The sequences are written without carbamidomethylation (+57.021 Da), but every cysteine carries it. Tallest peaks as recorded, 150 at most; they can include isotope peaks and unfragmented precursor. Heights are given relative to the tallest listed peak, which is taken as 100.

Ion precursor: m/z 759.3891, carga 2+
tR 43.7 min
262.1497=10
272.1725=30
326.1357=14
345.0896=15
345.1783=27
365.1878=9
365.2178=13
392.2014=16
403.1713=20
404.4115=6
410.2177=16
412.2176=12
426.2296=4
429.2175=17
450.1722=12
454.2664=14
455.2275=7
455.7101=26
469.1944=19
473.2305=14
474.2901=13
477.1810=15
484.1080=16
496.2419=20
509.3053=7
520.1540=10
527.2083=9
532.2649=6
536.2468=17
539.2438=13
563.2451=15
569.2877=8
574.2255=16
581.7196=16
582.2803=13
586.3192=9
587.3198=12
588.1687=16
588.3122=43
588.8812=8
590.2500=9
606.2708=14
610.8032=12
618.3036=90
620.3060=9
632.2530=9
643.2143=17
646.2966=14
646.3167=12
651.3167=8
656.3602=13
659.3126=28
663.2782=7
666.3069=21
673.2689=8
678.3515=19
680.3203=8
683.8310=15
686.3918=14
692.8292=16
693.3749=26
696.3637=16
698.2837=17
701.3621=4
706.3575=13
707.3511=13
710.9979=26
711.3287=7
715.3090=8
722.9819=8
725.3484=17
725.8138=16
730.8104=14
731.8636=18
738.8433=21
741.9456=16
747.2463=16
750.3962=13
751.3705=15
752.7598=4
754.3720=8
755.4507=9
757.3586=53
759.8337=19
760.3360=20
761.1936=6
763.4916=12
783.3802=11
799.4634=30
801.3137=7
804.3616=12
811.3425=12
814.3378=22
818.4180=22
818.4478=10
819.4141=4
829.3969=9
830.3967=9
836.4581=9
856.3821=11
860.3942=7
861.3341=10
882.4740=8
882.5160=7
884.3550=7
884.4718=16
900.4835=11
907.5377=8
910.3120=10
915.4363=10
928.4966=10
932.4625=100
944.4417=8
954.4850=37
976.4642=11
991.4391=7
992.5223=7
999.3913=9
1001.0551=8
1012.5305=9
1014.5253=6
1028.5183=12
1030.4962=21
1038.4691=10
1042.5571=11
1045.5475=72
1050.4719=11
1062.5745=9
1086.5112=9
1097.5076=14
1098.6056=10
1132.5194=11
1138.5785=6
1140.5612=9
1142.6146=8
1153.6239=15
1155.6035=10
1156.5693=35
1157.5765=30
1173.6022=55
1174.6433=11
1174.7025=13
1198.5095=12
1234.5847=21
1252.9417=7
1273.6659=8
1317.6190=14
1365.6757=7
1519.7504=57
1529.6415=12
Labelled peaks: y2 +PR 272.1725 | y5 +SCV 618.3036 | y7 +TV 818.4180 | y8 +N 932.4625 | y9 +L 1045.5475 | y10 +Q 1173.6022 | b4 345.1783 | b5 +Q 473.2305 | b6 +L 586.3192 | b9 +NTV 900.4835 | y8-NH3 915.4363 | y9-NH3 1028.5183 | y10-H2O 1155.6035 | y10-NH3 1156.5693 | y13-NH3++ 707.3511 | b5-H2O 455.2275 | b6-NH3 569.2877 | b9-H2O 882.4740 | prec-H2O++ 750.3962 | y7 M+1 819.4141 | y10-NH3 M+1 1157.5765
Interpretation: SSAVQLNTVSCVPR
Certainty: high
Not ruled out: none
Chemical formula: C62H108N20O22S | Bonds covered: 6 of 13 | Order not shown by the fragments: S1-V4, T8-V9, S10-V12, P13-R14

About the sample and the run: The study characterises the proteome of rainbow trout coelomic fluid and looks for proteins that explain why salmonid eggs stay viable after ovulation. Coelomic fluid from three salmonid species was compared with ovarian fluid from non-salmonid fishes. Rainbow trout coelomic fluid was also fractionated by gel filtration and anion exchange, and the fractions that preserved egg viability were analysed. The peptides come from proteins digested with trypsin. The experiment used timsTOF Pro as its mass spectrometer.